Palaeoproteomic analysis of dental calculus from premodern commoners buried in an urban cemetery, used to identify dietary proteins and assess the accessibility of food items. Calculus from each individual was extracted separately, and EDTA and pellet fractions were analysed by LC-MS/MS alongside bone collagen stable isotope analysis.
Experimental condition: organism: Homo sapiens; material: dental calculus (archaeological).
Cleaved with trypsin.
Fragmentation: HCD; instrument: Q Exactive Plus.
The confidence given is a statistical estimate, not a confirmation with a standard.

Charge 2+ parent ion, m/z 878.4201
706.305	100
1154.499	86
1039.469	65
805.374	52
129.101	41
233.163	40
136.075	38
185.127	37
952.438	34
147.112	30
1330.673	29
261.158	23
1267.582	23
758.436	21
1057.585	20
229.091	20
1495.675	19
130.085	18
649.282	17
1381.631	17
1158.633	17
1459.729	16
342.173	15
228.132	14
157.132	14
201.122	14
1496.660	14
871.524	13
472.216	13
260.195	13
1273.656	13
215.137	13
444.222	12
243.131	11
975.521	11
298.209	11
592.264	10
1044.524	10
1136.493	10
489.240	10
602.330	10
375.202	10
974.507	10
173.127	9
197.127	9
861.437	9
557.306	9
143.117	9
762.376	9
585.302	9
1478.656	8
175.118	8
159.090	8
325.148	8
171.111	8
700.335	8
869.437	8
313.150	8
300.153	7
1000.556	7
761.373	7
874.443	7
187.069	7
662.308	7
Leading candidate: FLNNLDSFVGGGRGSSE [near certain]
Elemental formula: C75H114N22O27
Calculated monoisotopic mass: 1754.8224 Da
Error: +1.9 ppm
Matched intensity: 53%
Bond coverage: 11 of 16
Observed mass: 1754.826 Da
Termini: one end was not made by the enzyme
Fragment matches:
mz,ion
592.264,y6
649.282,y7
706.305,y8
805.374,y9
952.438,y10
1039.469,y11
1154.499,y12
1267.582,y13
1381.631,y14
1495.675,y15
261.158,b2
375.202,b3
489.240,b4
602.330,b5
761.373,b15++
1136.493,y12-H2O
1478.656,y15-NH3
472.216,b4-NH3
585.302,b5-NH3
700.335,b6-NH3
233.163,a2
228.132,int LN
229.091,int NN
342.173,int LNN